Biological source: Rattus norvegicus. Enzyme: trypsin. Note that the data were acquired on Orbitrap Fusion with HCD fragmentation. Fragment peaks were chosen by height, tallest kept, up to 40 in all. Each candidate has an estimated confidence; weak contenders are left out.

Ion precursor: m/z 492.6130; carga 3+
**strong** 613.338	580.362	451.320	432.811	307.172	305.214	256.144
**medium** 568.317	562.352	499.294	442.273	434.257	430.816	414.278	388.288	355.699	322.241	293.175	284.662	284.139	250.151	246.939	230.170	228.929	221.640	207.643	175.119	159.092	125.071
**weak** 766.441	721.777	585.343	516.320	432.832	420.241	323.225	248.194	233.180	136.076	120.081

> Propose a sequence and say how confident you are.
(+304.21)-HGNPWEK(+304.21)
Certainty: secure, 99%

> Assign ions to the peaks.
Imm-W (159.092) | b1++ (221.640) | b2++ (250.151) | internal-PW-CO (256.144) | internal-PW (284.139) | tag ion (305.214) | b3++ (307.172) | b4++ (355.699) | a1+ (414.278) | b1+ (442.273) | y1+ (451.320) | b2+ (499.294) | y2-H2O+ (562.352) | y2+ (580.362) | a3+ (585.343) | b3+ (613.338) | y3+ (766.441)

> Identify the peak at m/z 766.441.
m/z 766.441, ion y3+, the last 3 residues (WEK), charge 1+.

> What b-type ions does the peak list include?
b1, b2, b3 and b4.